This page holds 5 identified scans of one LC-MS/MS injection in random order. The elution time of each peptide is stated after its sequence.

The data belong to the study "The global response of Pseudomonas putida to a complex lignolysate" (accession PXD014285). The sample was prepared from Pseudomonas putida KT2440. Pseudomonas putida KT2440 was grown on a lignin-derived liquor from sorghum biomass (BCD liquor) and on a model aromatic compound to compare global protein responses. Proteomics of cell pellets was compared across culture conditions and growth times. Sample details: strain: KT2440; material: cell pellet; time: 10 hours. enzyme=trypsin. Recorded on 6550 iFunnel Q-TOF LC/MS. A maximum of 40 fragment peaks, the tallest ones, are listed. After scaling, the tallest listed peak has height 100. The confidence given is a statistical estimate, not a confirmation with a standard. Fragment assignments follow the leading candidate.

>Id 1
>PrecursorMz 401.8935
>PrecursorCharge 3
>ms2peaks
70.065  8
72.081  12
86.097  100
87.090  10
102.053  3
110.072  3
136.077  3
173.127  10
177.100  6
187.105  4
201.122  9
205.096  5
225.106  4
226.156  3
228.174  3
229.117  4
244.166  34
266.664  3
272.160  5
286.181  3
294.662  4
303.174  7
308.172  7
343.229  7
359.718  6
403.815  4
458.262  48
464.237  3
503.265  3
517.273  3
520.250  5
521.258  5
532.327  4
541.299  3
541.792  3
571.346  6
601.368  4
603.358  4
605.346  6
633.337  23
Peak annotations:
P immonium	70.065
V immonium	72.081
L/I immonium	86.097
H immonium	110.072
internal-DL-CO	201.122
y2-H2O	226.156
internal-DL	229.117
y2	244.166
b3	308.172
y4	458.262
b5	520.250
y5	571.346
a6	605.346
b6	633.337
Candidate sequences:
  GIHPDLIDVPK - firm, 99%
tR = 14.9 min

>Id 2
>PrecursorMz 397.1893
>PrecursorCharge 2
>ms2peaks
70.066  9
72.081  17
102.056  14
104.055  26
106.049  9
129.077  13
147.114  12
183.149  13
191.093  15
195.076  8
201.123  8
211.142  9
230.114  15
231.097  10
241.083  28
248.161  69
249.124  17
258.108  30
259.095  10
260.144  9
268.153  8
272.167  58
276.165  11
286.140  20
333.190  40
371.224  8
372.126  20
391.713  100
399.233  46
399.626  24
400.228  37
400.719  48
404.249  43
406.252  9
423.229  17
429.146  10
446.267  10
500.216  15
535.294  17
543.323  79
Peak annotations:
V immonium	72.081
a1	102.056
M immonium	104.055
y1	147.114
a2	231.097
b2-H2O	241.083
y2	248.161
b2	259.095
y5²⁺	268.153
b3-H2O	372.126
y4	404.249
b4-H2O	429.146
y5	535.294
Candidate sequences:
  EEMGVTK - good, 95%
tR = 3.1 min

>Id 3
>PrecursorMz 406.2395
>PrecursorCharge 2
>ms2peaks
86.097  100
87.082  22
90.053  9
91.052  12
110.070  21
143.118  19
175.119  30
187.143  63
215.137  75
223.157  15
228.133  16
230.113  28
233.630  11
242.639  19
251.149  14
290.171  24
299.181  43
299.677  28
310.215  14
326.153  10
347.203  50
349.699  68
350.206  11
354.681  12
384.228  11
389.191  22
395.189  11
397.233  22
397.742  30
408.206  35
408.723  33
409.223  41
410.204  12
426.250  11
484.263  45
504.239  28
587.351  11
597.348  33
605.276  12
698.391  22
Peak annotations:
L/I immonium	86.097
H immonium	110.070
y1	175.119
a2	187.143
b2	215.137
y4-H2O²⁺	233.630
y4²⁺	242.639
internal-IH	251.149
y5-H2O²⁺	290.171
y5²⁺	299.181
b3-H2O	310.215
y3	347.203
y6²⁺	349.699
p-H2O²⁺	397.233
y4	484.263
y5	597.348
y6	698.391
Candidate sequences:
  ITIHTAR - good, 95%
tR = 4.2 min

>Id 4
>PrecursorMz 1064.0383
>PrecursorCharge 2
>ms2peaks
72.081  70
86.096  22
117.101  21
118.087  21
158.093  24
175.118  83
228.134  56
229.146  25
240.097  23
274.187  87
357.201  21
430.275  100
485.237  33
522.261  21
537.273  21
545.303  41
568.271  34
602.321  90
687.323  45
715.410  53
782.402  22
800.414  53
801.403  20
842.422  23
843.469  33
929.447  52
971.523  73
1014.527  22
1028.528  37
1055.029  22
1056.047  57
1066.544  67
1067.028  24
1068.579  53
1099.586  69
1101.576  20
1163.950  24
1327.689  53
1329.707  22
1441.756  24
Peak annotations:
V immonium	72.081
L/I immonium	86.096
y1-NH3	158.093
y1	175.118
b2	228.134
y2	274.187
y4	430.275
b5	485.237
y5	545.303
b6-H2O	568.271
y6	602.321
b7	687.323
y7	715.410
b8-H2O	782.402
b8	800.414
y8	843.469
b9	929.447
y9	971.523
y19²⁺	1014.527
b10	1028.528
p-H2O²⁺	1055.029
y10	1099.586
y12	1327.689
Candidate sequences:
  VQGAETTLEVQQQLGDGVVR - good, 90%
tR = 22.9 min

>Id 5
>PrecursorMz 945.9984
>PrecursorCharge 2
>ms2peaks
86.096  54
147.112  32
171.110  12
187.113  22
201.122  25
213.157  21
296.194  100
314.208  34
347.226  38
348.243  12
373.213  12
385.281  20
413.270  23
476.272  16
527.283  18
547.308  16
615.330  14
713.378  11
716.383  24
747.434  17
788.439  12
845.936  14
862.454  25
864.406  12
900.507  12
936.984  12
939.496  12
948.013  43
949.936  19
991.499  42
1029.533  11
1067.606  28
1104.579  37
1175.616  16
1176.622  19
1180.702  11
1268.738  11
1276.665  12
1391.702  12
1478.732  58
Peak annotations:
L/I immonium	86.096
y1	147.112
b2	201.122
b3-H2O	296.194
b3	314.208
y3	347.226
a4	385.281
b4	413.270
y4	476.272
y5	547.308
b6	615.330
b7	716.383
y7	747.434
y16²⁺	845.936
y8	862.454
b9	900.507
p-H2O²⁺	936.984
y9	991.499
b10	1029.533
y10	1104.579
y11	1175.616
y11+i	1176.622
y12	1276.665
y13	1391.702
y14	1478.732
Candidate sequences:
  VTLVSDTALEDSLAESLK - good, 90%
tR = 46.0 min